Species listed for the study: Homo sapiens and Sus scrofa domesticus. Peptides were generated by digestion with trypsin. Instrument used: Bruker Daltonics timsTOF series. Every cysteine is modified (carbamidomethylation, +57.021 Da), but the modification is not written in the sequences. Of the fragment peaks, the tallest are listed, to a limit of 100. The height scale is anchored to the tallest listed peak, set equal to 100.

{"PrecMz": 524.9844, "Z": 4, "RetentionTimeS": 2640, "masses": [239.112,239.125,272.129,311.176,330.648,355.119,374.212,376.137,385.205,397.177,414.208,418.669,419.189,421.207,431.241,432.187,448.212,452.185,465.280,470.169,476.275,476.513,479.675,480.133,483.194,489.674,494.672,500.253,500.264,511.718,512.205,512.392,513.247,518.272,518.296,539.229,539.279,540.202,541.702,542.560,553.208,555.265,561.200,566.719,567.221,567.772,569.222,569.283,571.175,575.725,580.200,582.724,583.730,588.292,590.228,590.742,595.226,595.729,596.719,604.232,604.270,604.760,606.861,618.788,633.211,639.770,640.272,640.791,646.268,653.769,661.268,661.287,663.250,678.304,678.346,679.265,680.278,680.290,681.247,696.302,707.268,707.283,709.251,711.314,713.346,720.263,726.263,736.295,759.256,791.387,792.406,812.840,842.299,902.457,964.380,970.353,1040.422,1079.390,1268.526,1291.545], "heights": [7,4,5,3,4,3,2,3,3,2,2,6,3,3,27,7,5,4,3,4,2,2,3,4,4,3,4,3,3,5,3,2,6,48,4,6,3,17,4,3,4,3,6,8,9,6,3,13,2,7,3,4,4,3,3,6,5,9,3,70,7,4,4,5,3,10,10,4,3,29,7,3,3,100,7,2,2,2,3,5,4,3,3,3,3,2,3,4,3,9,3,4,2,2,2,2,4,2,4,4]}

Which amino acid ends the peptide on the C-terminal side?
Arginine [R].

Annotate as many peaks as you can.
{"239.112": "b2", "330.648": "y6-H2O++", "355.119": "int(CGH)", "374.212": "y3", "414.208": "y4-NH3", "431.241": "y4", "500.253": "y5-H2O", "518.272": "y5", "540.202": "b9++", "566.719": "b10-H2O++", "567.221": "b10-NH3++", "575.725": "b10++", "595.226": "b11-H2O++", "595.729": "b11-NH3++", "604.232": "b11++", "653.769": "b12++", "661.268": "y6-NH3", "678.304": "y6", "707.268": "b6", "791.387": "y7", "964.380": "b8", "1079.390": "b9"}

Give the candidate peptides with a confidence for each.
THNCGHQEDAGVICSGAQR
Chance of being right: 0.99

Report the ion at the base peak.
m/z: 678.304 | Ion: y6 | Description: the last 6 residues (CSGAQR), charge 1+

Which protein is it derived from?
Scavenger receptor cysteine-rich domain-containing protein DMBT1 (DMBT1, Q4A3R3, Sus scrofa), residues 170 to 188; it is shared, with other genes numbering 19.

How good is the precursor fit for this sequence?
Referenced to the computed m/z of 524.9801, the error is +8.2 ppm.

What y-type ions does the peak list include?
y3, y4, y5, y6 and y7.